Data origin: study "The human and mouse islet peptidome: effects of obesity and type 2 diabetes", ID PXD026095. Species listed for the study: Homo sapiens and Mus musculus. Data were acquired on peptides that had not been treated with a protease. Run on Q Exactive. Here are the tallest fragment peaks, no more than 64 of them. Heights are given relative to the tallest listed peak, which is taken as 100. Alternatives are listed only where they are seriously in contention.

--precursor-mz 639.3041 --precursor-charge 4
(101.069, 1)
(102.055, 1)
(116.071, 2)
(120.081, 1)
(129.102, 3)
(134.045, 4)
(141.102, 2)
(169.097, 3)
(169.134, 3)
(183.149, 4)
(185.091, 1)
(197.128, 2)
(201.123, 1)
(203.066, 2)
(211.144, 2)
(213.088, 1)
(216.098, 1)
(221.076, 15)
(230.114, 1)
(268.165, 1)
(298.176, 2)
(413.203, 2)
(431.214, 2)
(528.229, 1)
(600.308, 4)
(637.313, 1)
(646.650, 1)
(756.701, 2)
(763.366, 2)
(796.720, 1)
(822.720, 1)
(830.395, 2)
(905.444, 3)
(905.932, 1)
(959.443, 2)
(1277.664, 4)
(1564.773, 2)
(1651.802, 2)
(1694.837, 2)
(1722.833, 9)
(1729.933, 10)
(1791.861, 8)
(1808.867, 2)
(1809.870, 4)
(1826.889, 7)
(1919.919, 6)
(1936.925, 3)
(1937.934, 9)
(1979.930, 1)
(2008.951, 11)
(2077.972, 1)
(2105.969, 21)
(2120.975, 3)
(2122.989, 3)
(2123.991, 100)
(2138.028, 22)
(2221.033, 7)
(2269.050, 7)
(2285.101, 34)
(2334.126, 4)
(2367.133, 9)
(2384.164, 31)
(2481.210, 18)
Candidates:
1) RSLQDTEEKSRSFSASQADPLSD	0.99
Modified residues: none
Molecular formula: C104H168N32O43
Backbone bonds with an ion: 13 of 22
Marked peaks:
(101.069, 1) imm. Q
(102.055, 1) imm. E
(116.071, 2) ?
(120.081, 1) imm. F
(129.102, 3) ?
(134.045, 4) y1
(141.102, 2) ?
(169.097, 3) ?
(169.134, 3) ?
(183.149, 4) int(PL-CO)
(185.091, 1) int(DP-CO)
(197.128, 2) ?
(201.123, 1) int(SL)
(203.066, 2) y2-H2O
(211.144, 2) int(PL)
(213.088, 1) int(DP)
(216.098, 1) int(SQ)
(221.076, 15) y2
(230.114, 1) ?
(268.165, 1) ?
(298.176, 2) int(PLS)
(413.203, 2) y4-H2O
(431.214, 2) y4
(528.229, 1) y5-H2O
(600.308, 4) b5
(637.313, 1) ?
(646.650, 1) b17^3
(756.701, 2) ?
(763.366, 2) ?
(796.720, 1) ?
(822.720, 1) ?
(830.395, 2) b7
(905.444, 3) b16^2
(905.932, 1) ?
(959.443, 2) b8
(1277.664, 4) ?
(1564.773, 2) b13
(1651.802, 2) b14
(1694.837, 2) a15
(1722.833, 9) b15
(1729.933, 10) ?
(1791.861, 8) b16-H2O
(1808.867, 2) ?
(1809.870, 4) b16
(1826.889, 7) ?
(1919.919, 6) b17-H2O
(1936.925, 3) ?
(1937.934, 9) b17
(1979.930, 1) ?
(2008.951, 11) b18
(2077.972, 1) ?
(2105.969, 21) b19-H2O
(2120.975, 3) ?
(2122.989, 3) ?
(2123.991, 100) b19
(2138.028, 22) ?
(2221.033, 7) b20
(2269.050, 7) ?
(2285.101, 34) ?
(2334.126, 4) b21
(2367.133, 9) ?
(2384.164, 31) ?
(2481.210, 18) ?